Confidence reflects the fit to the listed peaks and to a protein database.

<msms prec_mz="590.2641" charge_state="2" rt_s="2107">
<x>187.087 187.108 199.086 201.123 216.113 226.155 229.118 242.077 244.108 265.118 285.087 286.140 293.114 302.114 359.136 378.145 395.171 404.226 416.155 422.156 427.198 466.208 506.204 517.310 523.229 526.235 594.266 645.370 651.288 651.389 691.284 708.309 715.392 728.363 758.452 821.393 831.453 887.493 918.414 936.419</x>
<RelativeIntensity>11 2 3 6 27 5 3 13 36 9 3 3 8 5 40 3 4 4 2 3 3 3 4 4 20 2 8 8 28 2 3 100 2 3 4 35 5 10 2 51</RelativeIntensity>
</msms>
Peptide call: GWDLGGAGAGM(+31.99)R
ID confidence: 85%
Alternatives: other, 15%
Calculated mass: 1178.5139 Da
Mass error: -0.2 ppm
Matched intensity: 78%
Protein's organism: Chlorobaculum tepidum
Peak identities:
| m/z | ion |
|---|---|
| 395.17 | y3 |
| 466.21 | y4 |
| 523.23 | y5 |
| 594.27 | y6 |
| 651.29 | y7 |
| 708.31 | y8 |
| 821.39 | y9 |
| 936.42 | y10 |
| 244.11 | b2 |
| 359.14 | b3 |
| 378.15 | y3-NH3 |
| 506.20 | y5-NH3 |
| 691.28 | y8-NH3 |
| 918.41 | y10-H2O |
| 216.11 | a2 |
| 201.12 | internal DL-CO |
| 229.12 | internal DL |
| 286.14 | internal DLG |
| 302.11 | internal WD |

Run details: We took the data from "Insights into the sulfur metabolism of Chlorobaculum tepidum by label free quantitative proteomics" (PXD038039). The sample is from Chlorobaculum tepidum TLS. The sample: material: extracellular sulfur globules; time: 40 hours post incubation. Enzyme: trypsin. Fragmentation method: HCD.